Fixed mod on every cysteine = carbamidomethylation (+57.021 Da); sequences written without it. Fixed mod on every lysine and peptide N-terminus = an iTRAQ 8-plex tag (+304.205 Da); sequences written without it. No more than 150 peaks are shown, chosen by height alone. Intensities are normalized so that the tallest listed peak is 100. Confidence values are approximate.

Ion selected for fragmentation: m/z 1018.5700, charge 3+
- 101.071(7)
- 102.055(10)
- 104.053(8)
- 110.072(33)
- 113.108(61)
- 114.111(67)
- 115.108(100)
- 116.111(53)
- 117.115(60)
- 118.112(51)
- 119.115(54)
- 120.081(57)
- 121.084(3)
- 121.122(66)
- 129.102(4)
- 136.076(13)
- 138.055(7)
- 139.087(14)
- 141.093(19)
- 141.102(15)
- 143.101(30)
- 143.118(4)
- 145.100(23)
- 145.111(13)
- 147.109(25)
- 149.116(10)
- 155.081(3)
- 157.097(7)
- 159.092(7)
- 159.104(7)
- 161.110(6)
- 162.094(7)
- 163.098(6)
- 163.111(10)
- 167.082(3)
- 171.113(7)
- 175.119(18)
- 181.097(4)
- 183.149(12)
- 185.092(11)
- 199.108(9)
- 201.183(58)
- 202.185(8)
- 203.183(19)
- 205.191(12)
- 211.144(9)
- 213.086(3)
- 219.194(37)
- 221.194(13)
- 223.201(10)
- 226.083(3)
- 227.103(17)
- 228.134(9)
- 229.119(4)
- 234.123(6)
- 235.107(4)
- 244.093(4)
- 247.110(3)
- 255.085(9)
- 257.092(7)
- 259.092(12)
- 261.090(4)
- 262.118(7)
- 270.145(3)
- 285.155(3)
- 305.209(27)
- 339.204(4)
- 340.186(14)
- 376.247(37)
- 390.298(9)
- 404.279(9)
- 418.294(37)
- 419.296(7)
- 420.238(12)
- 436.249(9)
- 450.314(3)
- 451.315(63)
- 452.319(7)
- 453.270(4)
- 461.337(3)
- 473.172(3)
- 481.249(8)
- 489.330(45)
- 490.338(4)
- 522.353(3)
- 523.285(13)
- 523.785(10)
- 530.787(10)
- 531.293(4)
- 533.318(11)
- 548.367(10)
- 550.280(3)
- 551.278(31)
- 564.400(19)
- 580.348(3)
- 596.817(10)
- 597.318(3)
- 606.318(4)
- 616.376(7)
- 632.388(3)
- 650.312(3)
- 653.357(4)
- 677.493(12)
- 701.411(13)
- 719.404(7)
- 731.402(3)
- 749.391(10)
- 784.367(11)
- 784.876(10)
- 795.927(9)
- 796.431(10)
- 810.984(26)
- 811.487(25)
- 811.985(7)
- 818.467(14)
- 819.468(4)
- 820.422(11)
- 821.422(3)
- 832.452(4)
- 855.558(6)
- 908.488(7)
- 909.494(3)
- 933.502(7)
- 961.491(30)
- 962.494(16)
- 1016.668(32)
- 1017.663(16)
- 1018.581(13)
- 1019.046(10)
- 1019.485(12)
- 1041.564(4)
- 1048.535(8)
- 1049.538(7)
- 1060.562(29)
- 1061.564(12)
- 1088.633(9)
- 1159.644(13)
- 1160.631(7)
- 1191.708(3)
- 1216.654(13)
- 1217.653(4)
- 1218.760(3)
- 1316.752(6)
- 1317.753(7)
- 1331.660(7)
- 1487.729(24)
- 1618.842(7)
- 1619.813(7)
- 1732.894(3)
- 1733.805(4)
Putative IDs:
1. ALPDMEVVGLNFSSATTPELLLK (99%)
Chemical formula: C124[13C]14H229N31[15N]2O41S
Cleavages seen: 13 of 22
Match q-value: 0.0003
Protein: Cytoplasmic dynein 1 heavy chain 1 (DYNC1H1, Q14204)
Protein's organism: Homo sapiens
Neutral mass: 3052.688 Da
Order not fixed by the main ion series: P3-D4, L10-A15, P18-L20
Labelled peaks: 451.315 y1+; 564.400 y2+; 677.493 y3+; 1016.668 y6+; 1218.760 y8+; 376.247 b1+; 489.330 b2+; 701.411 b4+; 832.452 b5+; 961.491 b6+; 1060.562 b7+; 1159.644 b8+; 1216.654 b9+; 461.337 a2+; 933.502 a6+; 285.155 internal GLN; 340.186 internal PEL; 453.270 internal PELL; 473.172 internal PDME; 102.055 Imm-E; 104.053 Imm-M; 113.108 reporter; 114.111 reporter; 115.108 reporter; 116.111 reporter; 117.115 reporter; 118.112 reporter; 119.115 reporter; 121.122 reporter; 452.319 y1+ M+1; 490.338 b2+ M+1; 962.494 b6+ M+1; 1017.663 y6+ M+1; 1061.564 b7+ M+1; 1217.653 b9+ M+1

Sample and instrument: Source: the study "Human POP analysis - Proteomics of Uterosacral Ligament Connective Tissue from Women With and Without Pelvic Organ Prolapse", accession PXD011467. Organism: Homo sapiens. Tissue ground in liquid nitrogen, extracted in SDS/DTT/Tris buffer at 95 °C with sonication, tryptic digestion, iTRAQ labelling, LC-MS/MS on a Q Exactive. The proteins were cleaved with trypsin. Instrument | Q Exactive.